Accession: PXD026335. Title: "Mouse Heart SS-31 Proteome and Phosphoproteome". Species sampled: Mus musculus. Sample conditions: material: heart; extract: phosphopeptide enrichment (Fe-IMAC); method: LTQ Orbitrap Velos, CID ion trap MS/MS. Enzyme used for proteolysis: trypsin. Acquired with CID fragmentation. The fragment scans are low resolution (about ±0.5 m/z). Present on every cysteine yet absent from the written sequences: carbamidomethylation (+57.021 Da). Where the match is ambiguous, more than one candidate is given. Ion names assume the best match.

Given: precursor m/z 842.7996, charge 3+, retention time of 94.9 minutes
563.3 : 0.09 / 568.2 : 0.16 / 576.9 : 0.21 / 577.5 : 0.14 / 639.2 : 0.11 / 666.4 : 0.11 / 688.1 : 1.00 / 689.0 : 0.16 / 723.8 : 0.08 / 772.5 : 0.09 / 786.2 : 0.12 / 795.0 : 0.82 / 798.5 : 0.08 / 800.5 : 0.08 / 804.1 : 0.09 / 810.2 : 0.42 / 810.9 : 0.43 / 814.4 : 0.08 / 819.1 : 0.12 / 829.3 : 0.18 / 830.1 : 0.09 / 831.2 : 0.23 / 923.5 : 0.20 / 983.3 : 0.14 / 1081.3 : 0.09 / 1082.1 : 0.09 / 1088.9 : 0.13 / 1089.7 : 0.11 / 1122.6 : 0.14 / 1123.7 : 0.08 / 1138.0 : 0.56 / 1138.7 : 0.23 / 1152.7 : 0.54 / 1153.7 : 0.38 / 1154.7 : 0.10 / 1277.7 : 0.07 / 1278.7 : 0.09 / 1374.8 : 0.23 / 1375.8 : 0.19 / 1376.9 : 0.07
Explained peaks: 688.1 y12++, 1138.0 b21++, 1152.7 b11, 810.2 prec-H3PO4+++, 1153.7 b11 13C, 1374.8 y12, 576.9 b11++, 1375.8 y12 13C, 829.3 b16-H3PO4++, 983.3 b18++, 1088.9 b21-H3PO4++, 819.1 y16-H3PO4++, 639.2 y11++ or y12-H3PO4++, 1081.3 b20++, 772.5 y7, 723.8 y13++, 1277.7 y11
Proposed peptide: SKRPIPISTTAPPIQS[Phospho]PLPVIPH, probability 0.90
Modifications: phosphorylation on S16 | Calculated monoisotopic mass: 2525.3771 Da | Error: -0.0 ppm | Matched intensity: 54% | From protein: LIM domain-binding protein 3 (Ldb3, Q9JKS4) | Residues: 83-105 | Organism: Mus musculus | Neutral mass: 2525.377 Da | Order not shown by the fragments: S1-T10, P13-S16, P17-L18, P19-V20, P22-H23